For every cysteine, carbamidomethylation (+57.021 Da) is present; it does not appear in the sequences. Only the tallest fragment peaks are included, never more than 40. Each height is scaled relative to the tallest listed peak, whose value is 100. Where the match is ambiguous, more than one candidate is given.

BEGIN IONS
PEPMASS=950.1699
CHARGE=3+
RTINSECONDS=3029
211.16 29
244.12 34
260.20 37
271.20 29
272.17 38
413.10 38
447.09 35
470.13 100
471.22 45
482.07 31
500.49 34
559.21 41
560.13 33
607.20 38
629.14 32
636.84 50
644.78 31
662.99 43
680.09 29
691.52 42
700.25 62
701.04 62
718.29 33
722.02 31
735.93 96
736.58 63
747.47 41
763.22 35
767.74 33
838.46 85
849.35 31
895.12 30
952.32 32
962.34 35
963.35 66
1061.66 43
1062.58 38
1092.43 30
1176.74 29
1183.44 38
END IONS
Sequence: FSSGLHHETFQQAFGLVLNQHPILK
ID confidence: 0.90
Modifications: none
Chemical formula: C132H198N36O35
Calculated monoisotopic mass: 2847.4820 Da
Mass error: +2.0 ppm
Explained intensity: 28%
Protein: Polyketide synthase PksJ (pksJ, P40806)
Residues: 724-748
Observed mass: 2847.488 Da
Order not fixed by the main ion series: F1-H6, H7-Q12, F14-L16, N19-Q20, P22-I23, L24-K25
Peak assignments: 260.20 y2, 470.13 y4, 607.20 y5, 849.35 y7, 962.34 y8, 1061.66 y9, 629.14 b6, 700.25 b12++, 735.93 b13++

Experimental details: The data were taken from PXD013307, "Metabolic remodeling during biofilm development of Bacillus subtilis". The sample derives from Bacillus subtilis subsp. subtilis NCIB 3610 = ATCC 6051 = DSM 10. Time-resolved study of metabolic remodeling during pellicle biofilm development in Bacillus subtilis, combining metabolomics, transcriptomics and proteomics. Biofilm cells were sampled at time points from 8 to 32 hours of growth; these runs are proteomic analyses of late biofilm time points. Sample details: strain: NCIB 3610; material: pellicle biofilm cells; time: 32 h. enzyme=trypsin. Tandem mass spectra were obtained by HCD. The fragment scans are low resolution (about ±0.5 m/z).